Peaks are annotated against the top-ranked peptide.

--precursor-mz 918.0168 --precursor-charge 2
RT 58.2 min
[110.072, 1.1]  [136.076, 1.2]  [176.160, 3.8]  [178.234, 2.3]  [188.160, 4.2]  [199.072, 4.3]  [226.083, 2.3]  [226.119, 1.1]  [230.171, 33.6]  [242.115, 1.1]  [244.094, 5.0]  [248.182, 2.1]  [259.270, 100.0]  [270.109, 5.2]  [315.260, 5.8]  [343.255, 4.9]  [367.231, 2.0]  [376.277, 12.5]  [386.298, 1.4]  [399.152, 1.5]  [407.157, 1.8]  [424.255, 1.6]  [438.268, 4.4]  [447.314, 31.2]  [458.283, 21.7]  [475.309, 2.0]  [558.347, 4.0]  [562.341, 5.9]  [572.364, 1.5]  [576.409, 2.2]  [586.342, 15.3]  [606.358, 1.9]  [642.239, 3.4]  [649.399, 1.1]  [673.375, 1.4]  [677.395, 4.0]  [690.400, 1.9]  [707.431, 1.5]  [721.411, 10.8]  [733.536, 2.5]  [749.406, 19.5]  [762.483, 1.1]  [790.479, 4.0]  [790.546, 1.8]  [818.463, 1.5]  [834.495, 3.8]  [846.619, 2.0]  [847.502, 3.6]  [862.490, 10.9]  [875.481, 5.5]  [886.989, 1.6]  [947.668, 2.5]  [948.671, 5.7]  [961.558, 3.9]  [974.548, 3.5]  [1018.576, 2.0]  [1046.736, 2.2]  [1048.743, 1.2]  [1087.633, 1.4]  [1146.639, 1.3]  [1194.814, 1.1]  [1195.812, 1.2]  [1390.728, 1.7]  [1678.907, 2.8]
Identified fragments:
- y1, 376.277
- y2, 447.314
- b1, 343.255
- b2, 458.283
- b3, 586.342
- b4, 749.406
- b5, 862.490
- b6, 961.558
- b7, 1018.576
- b8, 1146.639
- a1, 315.260
- a3, 558.347
- a4, 721.411
- a5, 834.495
- int DQY, 407.157
- imm(Y), 136.076
- tag ion, 230.171
Best candidate: [+229.1629]-LDQYIVGQQNAK[+229.1629], fairly high
Chemical formula: C76[13C]8H137N19[15N]2O24
Theoretical neutral mass: 1834.0354 Da
Explained intensity: 46%
Backbone bonds with an ion: 10 of 11
Organism: Bacillus subtilis
Neutral mass: 1834.019 Da

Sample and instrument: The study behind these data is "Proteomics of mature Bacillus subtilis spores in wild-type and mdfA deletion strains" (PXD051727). The sample comes from Bacillus subtilis PY79. Experimental condition: strain: PY79; material: mature spores; extract: high pH reversed-phase peptide fraction; fraction: 4. The digestion used trypsin. The mass spectrometer used for acquisition was Orbitrap Fusion.